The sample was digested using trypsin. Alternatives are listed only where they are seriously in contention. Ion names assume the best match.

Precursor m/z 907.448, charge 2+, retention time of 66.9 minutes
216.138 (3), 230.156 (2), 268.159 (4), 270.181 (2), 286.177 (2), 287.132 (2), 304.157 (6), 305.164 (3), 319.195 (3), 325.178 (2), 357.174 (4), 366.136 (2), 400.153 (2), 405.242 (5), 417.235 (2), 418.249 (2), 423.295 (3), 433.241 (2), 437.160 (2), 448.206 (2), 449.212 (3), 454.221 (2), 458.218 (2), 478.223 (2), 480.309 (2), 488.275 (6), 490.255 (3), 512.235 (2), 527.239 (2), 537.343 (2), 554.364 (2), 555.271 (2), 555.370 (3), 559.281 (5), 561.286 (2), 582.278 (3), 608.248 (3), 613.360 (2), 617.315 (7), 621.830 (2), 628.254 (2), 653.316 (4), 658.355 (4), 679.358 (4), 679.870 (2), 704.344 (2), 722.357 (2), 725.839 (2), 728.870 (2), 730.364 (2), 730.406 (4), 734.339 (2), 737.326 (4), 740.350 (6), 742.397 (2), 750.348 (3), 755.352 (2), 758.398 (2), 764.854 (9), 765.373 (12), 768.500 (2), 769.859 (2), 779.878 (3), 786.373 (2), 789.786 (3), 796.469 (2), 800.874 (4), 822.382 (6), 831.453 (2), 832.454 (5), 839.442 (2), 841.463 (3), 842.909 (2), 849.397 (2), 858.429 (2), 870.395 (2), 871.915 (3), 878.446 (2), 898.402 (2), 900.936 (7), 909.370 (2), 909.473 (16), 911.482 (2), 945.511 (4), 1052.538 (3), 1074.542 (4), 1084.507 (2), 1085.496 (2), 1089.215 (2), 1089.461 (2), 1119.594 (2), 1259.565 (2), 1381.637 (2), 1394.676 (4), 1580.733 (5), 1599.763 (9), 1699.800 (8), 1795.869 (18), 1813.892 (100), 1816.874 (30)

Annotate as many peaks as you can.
{"268.159": "b3-H2O", "286.177": "b3", "287.132": "y2-NH3", "304.157": "y2", "417.235": "y3", "433.241": "b4", "488.275": "y4", "490.255": "b5", "559.281": "b6-H2O", "617.315": "y5", "722.357": "b7-H2O", "730.406": "y6", "740.350": "b7", "764.854": "y13 2+", "831.453": "y7", "945.511": "y8", "1074.542": "y9", "1084.507": "b10", "1381.637": "y12", "1599.763": "y14", "1813.892": "p"}

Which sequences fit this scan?
LTAFGSYENTLEAIER
How sure: 99%